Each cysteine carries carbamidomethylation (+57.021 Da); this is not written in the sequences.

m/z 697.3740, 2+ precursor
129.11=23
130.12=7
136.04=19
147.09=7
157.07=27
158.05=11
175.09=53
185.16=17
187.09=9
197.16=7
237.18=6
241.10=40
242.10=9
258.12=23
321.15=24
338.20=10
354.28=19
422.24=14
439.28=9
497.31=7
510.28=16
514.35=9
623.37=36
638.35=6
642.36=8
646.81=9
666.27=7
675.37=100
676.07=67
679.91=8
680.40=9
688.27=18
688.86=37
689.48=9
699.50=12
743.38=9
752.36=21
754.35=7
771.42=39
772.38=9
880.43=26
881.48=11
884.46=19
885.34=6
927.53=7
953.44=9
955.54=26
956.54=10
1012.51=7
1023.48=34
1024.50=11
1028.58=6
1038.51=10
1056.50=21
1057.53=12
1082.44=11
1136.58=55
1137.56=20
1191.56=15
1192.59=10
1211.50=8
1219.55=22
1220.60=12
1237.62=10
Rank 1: TRLE(+14.02)QEIATYR
Confidence: very likely
Modified residues: methylation on E4; Chemical formula: C60H100N18O20; Precursor error: -1.9 ppm; Matched intensity: 63%; Backbone bonds with an ion: 10 of 10; Neutral mass: 1392.733 Da; Order taken from the database: none
Fragment assignments:
129.11=23 [?]
130.12=7 [?]
136.04=19 [imm Y]
147.09=7 [?]
157.07=27 [y1-H2O]
158.05=11 [?]
175.09=53 [y1]
185.16=17 [?]
187.09=9 [?]
197.16=7 [?]
237.18=6 [?]
241.10=40 [b2-NH3]
242.10=9 [?]
258.12=23 [b2]
321.15=24 [y2-NH3]
338.20=10 [y2]
354.28=19 [b3-NH3]
422.24=14 [y3-NH3]
439.28=9 [y3]
497.31=7 [b4-NH3]
510.28=16 [y4]
514.35=9 [b4]
623.37=36 [y5]
638.35=6 [?]
642.36=8 [b5]
646.81=9 [y10++]
666.27=7 [?]
675.37=100 [?]
676.07=67 [?]
679.91=8 [?]
680.40=9 [?]
688.27=18 [p-H2O++]
688.86=37 [?]
689.48=9 [?]
699.50=12 [?]
743.38=9 [a6]
752.36=21 [y6]
754.35=7 [b6-NH3]
771.42=39 [b6]
772.38=9 [b6 M+1]
880.43=26 [y7]
881.48=11 [y7 M+1]
884.46=19 [b7]
885.34=6 [b7 M+1]
927.53=7 [a8]
953.44=9 [?]
955.54=26 [b8]
956.54=10 [b8 M+1]
1012.51=7 [?]
1023.48=34 [y8]
1024.50=11 [y8 M+1]
1028.58=6 [a9]
1038.51=10 [b9-H2O]
1056.50=21 [b9]
1057.53=12 [b9 M+1]
1082.44=11 [?]
1136.58=55 [y9]
1137.56=20 [y9 M+1]
1191.56=15 [?]
1192.59=10 [?]
1211.50=8 [?]
1219.55=22 [b10]
1220.60=12 [b10 M+1]
1237.62=10 [?]

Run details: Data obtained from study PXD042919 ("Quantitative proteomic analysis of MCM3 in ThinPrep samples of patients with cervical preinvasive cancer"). Sampled organism(s): Homo sapiens. Conditions of this sample: material: cervical cytology cells (ThinPrep liquid-based sample); method: Orbitrap Fusion, DDA. enzyme=trypsin. Fragment m/z values are accurate only to about 0.5.